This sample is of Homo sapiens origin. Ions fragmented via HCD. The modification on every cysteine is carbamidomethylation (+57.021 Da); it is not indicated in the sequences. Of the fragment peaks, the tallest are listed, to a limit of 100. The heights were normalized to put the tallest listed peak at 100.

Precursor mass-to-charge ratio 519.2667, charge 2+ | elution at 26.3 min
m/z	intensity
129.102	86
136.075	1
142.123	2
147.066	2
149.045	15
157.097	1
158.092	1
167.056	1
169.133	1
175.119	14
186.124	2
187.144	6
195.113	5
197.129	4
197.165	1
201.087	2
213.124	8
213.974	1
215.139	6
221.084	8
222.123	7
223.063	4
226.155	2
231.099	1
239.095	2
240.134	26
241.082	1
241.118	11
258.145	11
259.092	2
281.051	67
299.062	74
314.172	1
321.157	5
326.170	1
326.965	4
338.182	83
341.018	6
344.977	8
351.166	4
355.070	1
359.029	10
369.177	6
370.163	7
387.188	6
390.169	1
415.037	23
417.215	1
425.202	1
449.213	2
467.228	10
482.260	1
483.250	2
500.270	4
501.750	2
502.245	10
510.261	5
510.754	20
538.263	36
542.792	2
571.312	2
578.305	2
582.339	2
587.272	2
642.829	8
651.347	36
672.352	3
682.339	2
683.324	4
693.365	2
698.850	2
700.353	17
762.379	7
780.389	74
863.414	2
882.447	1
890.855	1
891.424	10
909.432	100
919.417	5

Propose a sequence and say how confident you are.
KEEIAEYR (secure, 99%)

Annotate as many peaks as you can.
{"y7": 909.432, "y2": 338.182, "y6": 780.389, "y4": 538.263, "y5": 651.347, "b2-18": 240.134, "prec-17^2+": 510.754, "b6": 700.353, "y1": 175.119, "b2-17": 241.118, "b2": 258.145, "y3": 467.228, "y7-18": 891.424, "b3-17": 370.163, "y6-18": 762.379, "b3": 387.188, "b3-18": 369.177, "prec-18^2+": 510.261, "y2-17": 321.157, "b4": 500.270, "b6-17": 683.324, "int(AE)": 201.087, "y3-18": 449.213, "b7": 863.414, "b6-18": 682.339, "b4-17": 483.250, "b5": 571.312, "int(EE)": 259.092, "y1-17": 158.092, "int(EIA)": 314.172, "b4-18": 482.260, "imm Y": 136.075, "int(EE-18)": 241.082, "int(EE-28)": 231.099}

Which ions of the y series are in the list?
y1, y2, y3, y4, y5, y6 and y7.

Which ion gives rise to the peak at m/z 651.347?
At m/z 651.347 the ion is y5, which denotes the last 5 residues (IAEYR), charge 1+.

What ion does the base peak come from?
m/z 909.432 = y7; the last 7 residues (EEIAEYR), charge 1+.

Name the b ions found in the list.
b2, b3, b4, b5, b6 and b7.